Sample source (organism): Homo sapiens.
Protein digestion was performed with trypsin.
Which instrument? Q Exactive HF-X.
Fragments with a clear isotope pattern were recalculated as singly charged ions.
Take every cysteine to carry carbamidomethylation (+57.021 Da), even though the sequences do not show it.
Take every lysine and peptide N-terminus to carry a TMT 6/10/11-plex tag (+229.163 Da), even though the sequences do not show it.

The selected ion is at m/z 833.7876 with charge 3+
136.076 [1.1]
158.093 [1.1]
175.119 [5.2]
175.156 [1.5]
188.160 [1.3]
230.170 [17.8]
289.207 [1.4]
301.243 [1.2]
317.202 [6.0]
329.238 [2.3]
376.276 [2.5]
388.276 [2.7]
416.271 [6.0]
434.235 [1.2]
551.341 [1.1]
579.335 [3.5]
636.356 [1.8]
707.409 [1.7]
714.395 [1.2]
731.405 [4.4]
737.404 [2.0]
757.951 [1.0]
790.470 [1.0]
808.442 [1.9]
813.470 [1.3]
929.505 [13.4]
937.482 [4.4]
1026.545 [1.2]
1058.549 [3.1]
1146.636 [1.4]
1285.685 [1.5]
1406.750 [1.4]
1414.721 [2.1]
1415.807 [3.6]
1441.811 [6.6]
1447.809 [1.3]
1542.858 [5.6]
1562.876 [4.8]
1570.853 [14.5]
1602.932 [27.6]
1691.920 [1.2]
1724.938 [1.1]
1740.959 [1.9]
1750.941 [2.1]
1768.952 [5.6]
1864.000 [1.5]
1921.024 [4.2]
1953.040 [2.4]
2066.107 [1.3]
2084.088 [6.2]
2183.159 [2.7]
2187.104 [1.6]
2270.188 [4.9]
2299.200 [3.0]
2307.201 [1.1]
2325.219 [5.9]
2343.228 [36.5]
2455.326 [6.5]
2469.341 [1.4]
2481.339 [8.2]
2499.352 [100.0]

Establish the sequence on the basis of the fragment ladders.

The precursor at m/z 833.7876 with charge 3+ has a neutral mass of 2498.341 Da.

y series, C-terminal end first, starting from the mass of water plus a proton (19.018):
y1 175.119: +156.101 = R
y? 434.235: +259.116 = a gap that fits C(+57.02) + V, or M + Q (order open)
y? 731.405: +297.170 = an unresolved gap
y? 929.505: +198.100 = a gap that fits P + T (order open)
y? 1058.549: +129.044 = E
y? 1415.807: +357.258 = K(+229.16)
y? 1562.876: +147.069 = F
y? 1691.920: +129.044 = E
y? 1864.000: +172.080 = a gap that fits A + T (order open)
y? 1921.024: +57.024 = G
y? 2084.088: +163.064 = Y
y? 2183.159: +99.071 = V
From the end of the y ladder to the whole peptide (MH+): 316.19 = S with the terminal +229.16

b ions read from the N-terminal end; the starting point is a proton (1.007):
b1 317.202: +316.195 = S with the terminal +229.16
b2 416.271: +99.069 = V
b3 579.335: +163.064 = Y
b4 636.356: +57.021 = G
b5 737.404: +101.048 = T
b6 808.442: +71.038 = A
b7 937.482: +129.040 = E
b9 1441.811: +504.329 = a gap that fits F + K(+229.16) (order open)
b10 1570.853: +129.042 = E
b12 1768.952: +198.099 = a gap that fits P + T (order open)
b14 1953.040: +184.088 = a gap that fits P + S (order open)
b15 2066.107: +113.067 = L/I

From these steps alone: SVYGTAEFKE[gap 198.099][gap 184.088]L[gap 259.116]R. Any L could be I.

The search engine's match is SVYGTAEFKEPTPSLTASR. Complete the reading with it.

PT accounts for the 198.099 gap (calc. 198.100).
PS accounts for the 184.088 gap (calc. 184.085).
TAS accounts for the 259.116 gap (calc. 259.117).
Whole peptide: calculated 2498.342 Da, measured 2498.341.

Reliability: very strong, 99%
Fragment annotation: prec = 2499.352; cleaved tag = 230.170; b_10 = 1570.853; y_9 = 929.505; b_9 = 1441.811; y_17 = 2084.088; b_2 = 416.271; b_1 = 317.202; b_12 = 1768.952; a_10 = 1542.858; y_1 = 175.119; y_12 = 1562.876; b_7 = 937.482; y_7 = 731.405; y_16 = 1921.024; y_11 = 1415.807; b_3 = 579.335; y_10 = 1058.549; y_18 = 2183.159; a_2 = 388.276; b_14 = 1953.040; b_12-H2O = 1750.941; b_5 = 737.404; b_6 = 808.442; a_12 = 1740.959; b_4 = 636.356; y_15 = 1864.000; a_1 = 289.207; b_15 = 2066.107; y_13 = 1691.920; y_4 = 434.235; a_3 = 551.341; immonium Y = 136.076; y_1-NH3 = 158.093